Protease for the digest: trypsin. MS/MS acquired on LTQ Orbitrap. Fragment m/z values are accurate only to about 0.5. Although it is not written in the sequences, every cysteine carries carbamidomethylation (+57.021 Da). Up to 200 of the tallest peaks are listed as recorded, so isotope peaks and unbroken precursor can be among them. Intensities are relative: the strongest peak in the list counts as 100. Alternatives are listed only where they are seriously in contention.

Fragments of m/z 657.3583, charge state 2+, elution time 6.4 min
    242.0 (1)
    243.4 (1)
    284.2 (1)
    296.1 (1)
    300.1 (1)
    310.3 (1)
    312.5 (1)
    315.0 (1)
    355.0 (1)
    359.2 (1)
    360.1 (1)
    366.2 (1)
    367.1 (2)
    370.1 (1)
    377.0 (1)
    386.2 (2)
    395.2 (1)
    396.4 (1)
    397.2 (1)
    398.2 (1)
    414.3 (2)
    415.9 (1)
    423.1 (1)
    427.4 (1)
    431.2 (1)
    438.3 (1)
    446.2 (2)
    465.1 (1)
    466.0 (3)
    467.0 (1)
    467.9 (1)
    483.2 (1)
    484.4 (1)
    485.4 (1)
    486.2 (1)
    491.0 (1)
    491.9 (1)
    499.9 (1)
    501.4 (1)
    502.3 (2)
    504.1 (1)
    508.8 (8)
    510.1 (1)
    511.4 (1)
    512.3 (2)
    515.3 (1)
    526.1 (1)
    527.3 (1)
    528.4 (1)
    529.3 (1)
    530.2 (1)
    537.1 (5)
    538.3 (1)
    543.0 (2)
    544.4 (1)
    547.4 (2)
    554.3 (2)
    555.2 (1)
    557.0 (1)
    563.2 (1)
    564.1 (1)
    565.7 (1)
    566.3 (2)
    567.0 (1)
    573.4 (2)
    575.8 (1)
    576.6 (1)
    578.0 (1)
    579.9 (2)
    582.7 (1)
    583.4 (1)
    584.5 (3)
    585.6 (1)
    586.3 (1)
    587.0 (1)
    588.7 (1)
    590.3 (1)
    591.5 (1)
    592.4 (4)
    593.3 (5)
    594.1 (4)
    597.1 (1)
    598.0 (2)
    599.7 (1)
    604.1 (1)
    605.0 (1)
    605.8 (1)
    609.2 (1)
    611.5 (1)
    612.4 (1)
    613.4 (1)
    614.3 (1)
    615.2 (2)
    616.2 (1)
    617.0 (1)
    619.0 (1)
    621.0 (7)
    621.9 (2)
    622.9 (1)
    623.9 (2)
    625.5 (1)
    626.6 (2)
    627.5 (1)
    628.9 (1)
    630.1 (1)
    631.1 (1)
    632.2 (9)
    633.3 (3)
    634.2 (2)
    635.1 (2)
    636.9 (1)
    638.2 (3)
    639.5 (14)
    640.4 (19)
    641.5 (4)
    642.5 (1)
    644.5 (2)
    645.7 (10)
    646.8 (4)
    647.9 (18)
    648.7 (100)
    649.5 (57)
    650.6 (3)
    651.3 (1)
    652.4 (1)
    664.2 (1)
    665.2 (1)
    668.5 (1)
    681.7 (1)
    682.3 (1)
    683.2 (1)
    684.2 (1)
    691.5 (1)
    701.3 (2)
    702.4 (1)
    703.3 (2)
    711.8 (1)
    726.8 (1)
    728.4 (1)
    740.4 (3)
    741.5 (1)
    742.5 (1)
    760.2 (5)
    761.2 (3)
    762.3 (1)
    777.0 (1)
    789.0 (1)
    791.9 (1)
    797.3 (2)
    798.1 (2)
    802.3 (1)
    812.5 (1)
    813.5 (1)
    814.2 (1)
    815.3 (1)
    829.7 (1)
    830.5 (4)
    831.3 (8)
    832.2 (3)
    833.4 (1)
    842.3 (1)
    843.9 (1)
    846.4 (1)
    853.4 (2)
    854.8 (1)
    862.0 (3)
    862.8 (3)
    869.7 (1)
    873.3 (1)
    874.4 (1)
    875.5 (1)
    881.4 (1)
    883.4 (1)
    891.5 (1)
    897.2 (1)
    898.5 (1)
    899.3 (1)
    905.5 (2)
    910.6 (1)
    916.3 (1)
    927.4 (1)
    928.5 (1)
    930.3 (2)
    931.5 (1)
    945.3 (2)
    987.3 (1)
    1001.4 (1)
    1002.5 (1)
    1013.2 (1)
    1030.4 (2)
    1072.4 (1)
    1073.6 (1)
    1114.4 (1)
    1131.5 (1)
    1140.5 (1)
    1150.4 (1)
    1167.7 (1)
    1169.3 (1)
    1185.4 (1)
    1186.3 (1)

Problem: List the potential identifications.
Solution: QLAAVAGAPHNHK
Est. probability: 0.99

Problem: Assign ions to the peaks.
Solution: parent-H2O++ (648.7) | y5 (632.2) | y8 (831.3) | y7 (760.2) | y8 M+1 (832.2) | y5 M+1 (633.3) | y7 M+1 (761.2) | y9 (930.3) | y9 M+1 (931.5)

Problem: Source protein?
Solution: Pyruvate kinase (pykA, A0ABM9ILS7, Ralstonia pickettii), residues 204 to 216.

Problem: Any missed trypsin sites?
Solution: No site was missed.